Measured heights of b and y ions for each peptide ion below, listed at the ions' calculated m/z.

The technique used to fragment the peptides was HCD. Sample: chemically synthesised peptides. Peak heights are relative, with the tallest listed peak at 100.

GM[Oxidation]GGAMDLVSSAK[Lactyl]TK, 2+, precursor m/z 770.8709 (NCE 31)
147.113/62 <y1>
205.064/100 <b2>
248.160/30 <y2>
448.277/58 <y3>
519.314/40 <y4>
576.302/4 <y10++>
606.346/25 <y5>
640.332/15 <y12++>
693.378/98 <y6>
792.446/74 <y7>
905.530/34 <y8>
935.396/18 <b10>
1020.557/24 <y9>
1151.598/50 <y10>
1279.656/5 <y12>
1336.678/43 <y13>

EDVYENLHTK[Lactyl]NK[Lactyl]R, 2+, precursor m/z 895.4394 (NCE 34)
175.119/23 <y1>
245.077/58 <b2>
344.145/38 <b3>
375.235/8 <y2>
464.254/17 <y6++>
489.278/19 <y3>
507.209/7 <b4>
577.817/9 <y8++>
636.251/6 <b5>
642.339/9 <y9++>
689.394/30 <y4>
723.870/19 <y10++>
750.294/7 <b6>
773.405/11 <y11++>
790.442/80 <y5>
830.918/4 <y12++>
863.378/5 <b7>
927.501/100 <y6>
1000.437/7 <b8>
1040.585/30 <y7>
1101.485/5 <b9>
1154.628/49 <y8>
1283.670/38 <y9>
1301.601/3 <b10>
1446.734/27 <y10>

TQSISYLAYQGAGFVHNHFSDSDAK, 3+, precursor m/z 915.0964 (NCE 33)
147.113/100 <y1>
218.150/27 <y2>
230.114/28 <b2>
317.146/34 <b3>
333.177/30 <y3>
430.230/41 <b4>
975.940/76 <y18++>
1032.482/45 <y19++>
1403.634/45 <y12>
1586.785/88 <b15>

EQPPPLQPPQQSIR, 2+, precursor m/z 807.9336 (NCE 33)
175.119/14 <y1>
258.108/13 <b2>
288.203/2 <y2>
355.161/5 <b3>
452.214/2 <b4>
582.330/4 <y10++>
630.857/28 <y11++>
631.352/100 <y5>
679.383/21 <y12++>
728.405/3 <y6>
825.458/49 <y7>
953.516/6 <y8>
1163.653/14 <y10>
1260.706/7 <y11>
1357.759/3 <y12>

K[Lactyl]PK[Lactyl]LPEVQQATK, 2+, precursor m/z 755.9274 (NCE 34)
147.113/25 <y1>
248.160/13 <y2>
298.176/43 <b2>
319.198/9 <y3>
447.256/8 <y4>
498.292/81 <b3>
575.315/8 <y5>
611.376/29 <b4>
632.351/3 <b10++>
655.869/24 <y11++>
674.383/8 <y6>
837.472/7 <b6>
900.479/100 <y8>
936.540/8 <b7>
1013.563/31 <y9>
1064.599/5 <b8>
1213.679/11 <y10>
1310.731/10 <y11>

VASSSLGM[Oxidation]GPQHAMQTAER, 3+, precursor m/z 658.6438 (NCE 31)
171.113/64 <b2>
175.119/100 <y1>
188.103/2 <y3++>
258.145/28 <b3>
304.162/16 <y2>
476.246/9 <y4>
584.774/11 <b12++>
584.780/11 <y10++>
604.305/17 <y5>
613.291/25 <y11++>
620.293/25 <b13++>
686.808/1 <y12++>
715.319/59 <y13++>
735.345/8 <y6>
749.350/1 <b8>
771.861/9 <y14++>
800.366/8 <b16++>
806.371/19 <b9>
806.383/19 <y7>
858.893/10 <y16++>
900.406/4 <b18++>
902.409/28 <y17++>
903.424/29 <b10>
937.928/9 <y18++>
943.441/11 <y8>
1031.483/2 <b11>
1168.542/8 <b12>
1168.553/8 <y10>
1225.574/12 <y11>
1429.631/3 <y13>

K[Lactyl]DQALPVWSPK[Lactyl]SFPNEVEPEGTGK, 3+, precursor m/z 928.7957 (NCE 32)
147.113/30 <y1>
204.134/3 <y2>
316.150/26 <b2>
359.174/21 <y7++>
362.203/11 <y4>
363.195/2 <b6++>
444.209/13 <b3>
491.246/10 <y5>
515.246/47 <b4>
530.251/12 <y10++>
578.778/7 <y11++>
588.299/95 <y6>
628.330/41 <b5>
652.312/6 <y12++>
697.869/7 <b11++>
717.341/49 <y7>
816.410/10 <y8>
824.451/7 <b7>
844.412/80 <y15++>
863.446/3 <b14++>
887.928/9 <y16++>
920.467/1 <b15++>
945.452/11 <y9>
1097.563/14 <b9>
1156.548/100 <y11>
1390.649/28 <y13>
1774.849/3 <y16>

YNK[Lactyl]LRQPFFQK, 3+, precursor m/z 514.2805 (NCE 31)
147.113/100 <y1>
211.624/2 <y3++>
275.171/25 <y2>
278.114/15 <b2>
333.684/25 <y5++>
422.240/33 <y3>
475.764/28 <y7++>
478.230/34 <b3>
532.306/39 <y8++>
569.308/20 <y4>
632.364/83 <y9++>
666.361/21 <y5>
689.385/88 <y10++>
747.415/16 <b5>
875.473/10 <b6>
950.521/9 <y7>
1063.605/8 <y8>
1119.595/6 <b8>

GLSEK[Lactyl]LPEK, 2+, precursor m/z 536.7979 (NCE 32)
147.113/54 <y1>
171.113/48 <b2>
258.145/21 <b3>
276.155/15 <y2>
343.708/2 <y5++>
373.208/100 <y3>
399.224/1 <b7++>
408.229/6 <y6++>
451.745/9 <y7++>
463.745/2 <b8++>
486.292/25 <y4>
508.287/4 <y8++>
587.304/2 <b5>
686.408/43 <y5>
700.388/3 <b6>
797.440/5 <b7>
815.451/11 <y6>
902.483/89 <y7>

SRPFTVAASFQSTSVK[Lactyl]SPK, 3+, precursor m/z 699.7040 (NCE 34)
147.113/17 <y1>
244.140/7 <b2>
244.166/41 <y2>
295.158/2 <b5++>
331.198/60 <y3>
344.692/5 <b6++>
380.211/27 <b7++>
415.730/15 <b8++>
459.246/7 <b9++>
488.262/5 <b4>
531.314/34 <y4>
589.309/18 <b5>
596.809/3 <b11++>
630.382/19 <y5>
640.325/3 <b12++>
688.378/46 <b6>
717.414/42 <y6>
759.415/55 <b7>
818.462/41 <y7>
830.452/47 <b8>
905.494/100 <y8>
917.484/64 <b9>
1033.552/33 <y9>
1064.552/34 <b10>
1180.621/9 <y10>
1192.611/10 <b11>
1267.653/6 <y11>

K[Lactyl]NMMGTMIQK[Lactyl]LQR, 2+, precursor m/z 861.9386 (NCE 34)
175.119/100 <y1>
303.178/8 <y2>
315.166/41 <b2>
416.262/5 <y3>
446.207/29 <b3>
616.378/8 <y4>
744.436/13 <y5>
857.520/13 <y6>
988.561/18 <y7>
1089.609/12 <y8>
1146.630/56 <y9>
1277.670/30 <y10>
1408.711/21 <y11>
1522.754/13 <y12>